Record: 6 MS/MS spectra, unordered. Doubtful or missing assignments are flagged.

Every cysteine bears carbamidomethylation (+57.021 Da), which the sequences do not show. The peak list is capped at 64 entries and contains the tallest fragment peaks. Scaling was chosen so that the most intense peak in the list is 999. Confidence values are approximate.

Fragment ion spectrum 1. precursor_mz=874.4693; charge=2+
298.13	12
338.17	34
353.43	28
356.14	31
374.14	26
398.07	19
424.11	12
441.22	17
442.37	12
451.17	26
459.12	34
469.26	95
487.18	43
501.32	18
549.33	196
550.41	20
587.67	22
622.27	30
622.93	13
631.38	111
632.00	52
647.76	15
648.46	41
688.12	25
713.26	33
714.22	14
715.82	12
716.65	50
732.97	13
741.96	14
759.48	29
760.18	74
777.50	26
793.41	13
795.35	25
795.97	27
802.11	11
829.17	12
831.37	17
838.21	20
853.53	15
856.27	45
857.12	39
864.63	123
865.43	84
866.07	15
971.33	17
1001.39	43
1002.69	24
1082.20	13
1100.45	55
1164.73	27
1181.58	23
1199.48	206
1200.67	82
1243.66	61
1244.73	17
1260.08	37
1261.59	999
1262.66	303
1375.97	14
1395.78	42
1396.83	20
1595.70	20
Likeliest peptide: SAASGIPYHSEVPVSLK[Label:13C(6)] (0.99)
Mods: a heavy SILAC label on K17; Theoretical neutral mass: 1746.9248 Da; Share of listed intensity explained: 76%
Fragment annotation: 353.43 is y3, 356.14 is b5-H2O, 374.14 is b5, 459.12 is a6, 469.26 is b6-H2O, 487.18 is b6, 549.33 is y5, 550.41 is y5 iso1, 631.38 is y6-NH3 or y11²⁺, 648.46 is y6, 688.12 is y12²⁺, 716.65 is y13²⁺, 759.48 is y7-H2O, 777.50 is y7, 795.35 is y15²⁺, 864.63 is y8, 1001.39 is y9, 1100.45 is b11, 1164.73 is y10, 1181.58 is b12-H2O, 1199.48 is b12, 1200.67 is b12 iso1, 1243.66 is y11-H2O, 1261.59 is y11, 1262.66 is y11 iso1, 1395.78 is b14, 1396.83 is b14 iso1

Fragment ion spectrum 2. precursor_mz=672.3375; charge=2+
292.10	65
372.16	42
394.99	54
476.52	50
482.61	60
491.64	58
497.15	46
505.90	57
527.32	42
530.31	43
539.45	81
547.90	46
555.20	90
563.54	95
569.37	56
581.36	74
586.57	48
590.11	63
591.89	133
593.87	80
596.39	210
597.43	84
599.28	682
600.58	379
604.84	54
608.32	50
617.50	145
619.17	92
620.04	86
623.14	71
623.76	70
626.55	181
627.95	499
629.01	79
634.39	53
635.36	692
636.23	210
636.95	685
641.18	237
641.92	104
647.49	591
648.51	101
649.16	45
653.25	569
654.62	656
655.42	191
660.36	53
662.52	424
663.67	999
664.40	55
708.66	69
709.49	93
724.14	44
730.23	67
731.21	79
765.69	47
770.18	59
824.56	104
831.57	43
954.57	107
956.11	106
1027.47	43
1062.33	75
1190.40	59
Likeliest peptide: SGSGTMNLGGSLTR[Label:13C(6)] (0.99)
Mods: a heavy SILAC label on R14; Theoretical neutral mass: 1342.6606 Da; Share of listed intensity explained: 29%
Fragment annotation: 372.16 is b5-H2O, 539.45 is y5, 596.39 is y6, 597.43 is y6 iso1, 600.58 is y12²⁺, 635.36 is b7, 636.23 is b7 iso1, 663.67 is p-H2O²⁺, 709.49 is y7, 730.23 is b8-H2O, 731.21 is b8-NH3, 954.57 is y9, 1062.33 is b12

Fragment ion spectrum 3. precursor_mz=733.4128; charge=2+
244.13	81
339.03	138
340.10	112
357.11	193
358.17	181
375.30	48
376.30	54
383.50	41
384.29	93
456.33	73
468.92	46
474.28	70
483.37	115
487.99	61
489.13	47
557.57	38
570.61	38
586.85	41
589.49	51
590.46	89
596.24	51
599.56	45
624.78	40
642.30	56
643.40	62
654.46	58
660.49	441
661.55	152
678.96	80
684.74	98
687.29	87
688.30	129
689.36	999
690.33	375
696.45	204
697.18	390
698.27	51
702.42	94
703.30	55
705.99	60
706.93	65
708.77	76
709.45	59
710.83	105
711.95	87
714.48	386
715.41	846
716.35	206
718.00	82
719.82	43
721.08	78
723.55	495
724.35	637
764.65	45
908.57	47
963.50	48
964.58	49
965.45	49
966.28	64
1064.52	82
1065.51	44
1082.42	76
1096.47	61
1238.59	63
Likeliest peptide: QVAASTAQLLVACK[Label:13C(6)] (0.99)
Mods: a heavy SILAC label on K14; Theoretical neutral mass: 1464.8066 Da; Share of listed intensity explained: 19%
Fragment annotation: 384.29 is y3, 483.37 is y4, 596.24 is y5, 660.49 is y13-H2O²⁺, 709.45 is y6, 724.35 is p-H2O²⁺, 908.57 is y8, 965.45 is b10-H2O, 1064.52 is b11-H2O, 1096.47 is y10, 1238.59 is y12

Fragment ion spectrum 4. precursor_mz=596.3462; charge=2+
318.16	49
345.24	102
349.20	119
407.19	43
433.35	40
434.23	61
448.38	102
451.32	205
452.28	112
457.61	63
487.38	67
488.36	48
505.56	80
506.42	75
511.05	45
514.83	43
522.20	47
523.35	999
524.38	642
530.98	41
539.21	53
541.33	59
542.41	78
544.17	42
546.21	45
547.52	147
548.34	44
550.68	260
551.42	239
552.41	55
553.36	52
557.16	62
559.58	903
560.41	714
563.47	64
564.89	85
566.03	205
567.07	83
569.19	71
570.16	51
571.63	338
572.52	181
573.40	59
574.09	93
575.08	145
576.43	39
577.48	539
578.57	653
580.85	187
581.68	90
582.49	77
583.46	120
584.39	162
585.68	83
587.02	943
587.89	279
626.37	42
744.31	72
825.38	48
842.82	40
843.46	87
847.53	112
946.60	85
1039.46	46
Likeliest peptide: NMVQTAVVPVK[Label:13C(6)] (0.75)
Fragment annotation: 345.24 is b3, 349.20 is y3, 448.38 is y4, 547.52 is y5, 548.34 is y5 iso1, 557.16 is b5-NH3, 574.09 is b5, 587.02 is p-H2O²⁺, 744.31 is b7, 825.38 is b8-H2O, 843.46 is b8, 847.53 is y8, 946.60 is y9, 1039.46 is b10

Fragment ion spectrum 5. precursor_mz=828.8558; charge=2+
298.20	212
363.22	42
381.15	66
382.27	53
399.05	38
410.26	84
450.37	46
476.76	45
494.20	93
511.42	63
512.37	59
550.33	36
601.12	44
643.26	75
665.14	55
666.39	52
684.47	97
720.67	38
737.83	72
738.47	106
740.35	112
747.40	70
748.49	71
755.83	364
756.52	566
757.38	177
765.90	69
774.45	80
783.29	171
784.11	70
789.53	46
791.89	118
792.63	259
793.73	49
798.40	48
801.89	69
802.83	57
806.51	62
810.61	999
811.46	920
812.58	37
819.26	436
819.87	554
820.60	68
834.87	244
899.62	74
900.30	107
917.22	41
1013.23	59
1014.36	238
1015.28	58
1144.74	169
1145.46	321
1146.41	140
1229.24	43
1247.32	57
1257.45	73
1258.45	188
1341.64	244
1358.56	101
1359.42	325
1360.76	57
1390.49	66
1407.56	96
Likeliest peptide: CHTIMNCTQTCPK[Label:13C(6)] (0.99)
Mods: a heavy SILAC label on K13; Theoretical neutral mass: 1655.6984 Da; Share of listed intensity explained: 32%
Fragment annotation: 298.20 is b2, 381.15 is b3-H2O, 399.05 is b3, 410.26 is y3, 494.20 is b4-H2O or y4-NH3, 511.42 is y4, 643.26 is b5, 740.35 is y6, 819.87 is p-H2O²⁺, 900.30 is y7 or b7-NH3, 917.22 is b7, 1014.36 is y8, 1015.28 is y8 iso1, 1145.46 is y9, 1247.32 is b10, 1258.45 is y10, 1341.64 is y11-H2O, 1359.42 is y11, 1390.49 is b11-NH3, 1407.56 is b11

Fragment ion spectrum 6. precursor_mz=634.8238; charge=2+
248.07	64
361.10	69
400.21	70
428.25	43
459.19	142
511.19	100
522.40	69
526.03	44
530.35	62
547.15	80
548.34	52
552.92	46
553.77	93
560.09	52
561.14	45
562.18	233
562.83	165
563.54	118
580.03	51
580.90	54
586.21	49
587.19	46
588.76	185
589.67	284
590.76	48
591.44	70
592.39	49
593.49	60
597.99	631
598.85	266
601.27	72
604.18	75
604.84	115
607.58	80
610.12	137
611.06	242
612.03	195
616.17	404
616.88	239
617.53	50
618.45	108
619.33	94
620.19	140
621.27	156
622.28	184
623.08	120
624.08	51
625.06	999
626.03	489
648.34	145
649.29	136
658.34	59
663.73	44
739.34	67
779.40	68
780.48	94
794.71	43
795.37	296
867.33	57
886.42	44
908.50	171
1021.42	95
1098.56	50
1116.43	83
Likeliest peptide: SCLLHQFTEK[Label:13C(6)] (0.99)
Mods: a heavy SILAC label on K10; Theoretical neutral mass: 1267.6326 Da; Share of listed intensity explained: 14%
Fragment annotation: 248.07 is b2, 361.10 is b3, 511.19 is y8²⁺, 530.35 is y4, 591.44 is y9²⁺, 658.34 is y5, 739.34 is b6, 795.37 is y6, 886.42 is b7, 908.50 is y7, 1021.42 is y8, 1098.56 is b9-H2O, 1116.43 is b9

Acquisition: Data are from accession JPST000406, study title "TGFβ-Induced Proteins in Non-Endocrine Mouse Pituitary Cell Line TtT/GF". Source organism: Mus musculus. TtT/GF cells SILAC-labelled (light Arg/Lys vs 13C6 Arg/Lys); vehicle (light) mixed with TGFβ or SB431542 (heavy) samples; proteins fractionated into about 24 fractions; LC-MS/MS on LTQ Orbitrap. Proteins were subjected to digestion with trypsin. Spectra from LTQ Orbitrap. Fragments were measured at unit resolution, so match them within 0.5 m/z.